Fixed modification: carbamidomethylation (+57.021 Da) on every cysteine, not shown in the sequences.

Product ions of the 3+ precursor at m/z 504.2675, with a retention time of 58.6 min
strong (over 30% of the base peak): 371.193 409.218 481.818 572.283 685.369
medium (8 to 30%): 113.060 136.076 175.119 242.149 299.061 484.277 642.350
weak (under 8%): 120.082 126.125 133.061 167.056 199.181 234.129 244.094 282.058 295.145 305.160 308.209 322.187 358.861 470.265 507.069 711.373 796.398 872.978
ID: LQELVDQLYSFR (99%)
PTMs: none; Molecular formula: C69H107N17O21; Theoretical neutral mass: 1509.7827 Da; Mass error: -1.4 ppm; Matched intensity: 63%; From protein: Tetratricopeptide repeat protein 5 (TTC5, Q8N0Z6); Protein positions: 16-27; Species: Homo sapiens; Precursor neutral mass: 1509.781 Da; Order not shown by the fragments: L1-Q2, V5-Q7
Peak annotations: 572.283 y4; 685.369 y5; 409.218 y3; 371.193 b3; 136.076 imm Y; 175.119 y1; 242.149 b2; 484.277 b4; 796.398 y6-NH3; 305.160 y2-NH3; 120.082 imm F; 244.094 internal DQ; 322.187 y2

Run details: The sample comes from Homo sapiens. Proteins were cut into peptides with trypsin. Fragmentation method: HCD.